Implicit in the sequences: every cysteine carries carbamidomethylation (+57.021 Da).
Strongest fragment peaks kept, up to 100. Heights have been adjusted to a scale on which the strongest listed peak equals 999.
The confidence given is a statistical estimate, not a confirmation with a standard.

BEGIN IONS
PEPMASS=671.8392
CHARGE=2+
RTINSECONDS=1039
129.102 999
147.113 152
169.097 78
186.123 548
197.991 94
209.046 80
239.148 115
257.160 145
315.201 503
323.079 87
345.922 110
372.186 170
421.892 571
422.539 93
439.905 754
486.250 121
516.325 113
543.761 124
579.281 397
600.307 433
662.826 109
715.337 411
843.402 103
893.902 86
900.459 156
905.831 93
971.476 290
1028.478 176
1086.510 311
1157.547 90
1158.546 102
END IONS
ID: GKADAGKDGNNPAK
Probability correct: 0.99
Modified residues: none
Formula: C54H91N19O21
Monoisotopic mass: 1341.6637 Da
Bonds covered: 8 of 13
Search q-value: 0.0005
Taxon: Homo sapiens
Neutral mass: 1341.664 Da
Residues the ladder does not order: G1-K2, G6-K7, G9-N11, P12-A13
Assigned peaks: y1-H2O 129.10; y1 147.11; b2-NH3 169.10; b2 186.12; b3-H2O 239.15; b3 257.16; y3 315.20; b4 372.19; y10++ 486.25; y11++ 543.76; y12++ 579.28; y6 600.31; parent-H2O++ 662.83; y7 715.34; y9 900.46; y10 971.48; b11 1028.48; y11 1086.51; y12 1157.55; y12 iso1 1158.55

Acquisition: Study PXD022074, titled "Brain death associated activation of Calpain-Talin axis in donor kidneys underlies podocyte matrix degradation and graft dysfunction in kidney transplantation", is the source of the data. Sample source (organism): Homo sapiens. Sample conditions: run type: fraction series; material: kidney cortex biopsy, pooled; fraction: gel slice 22. Digested with trypsin. These spectra were measured on Q Exactive HF.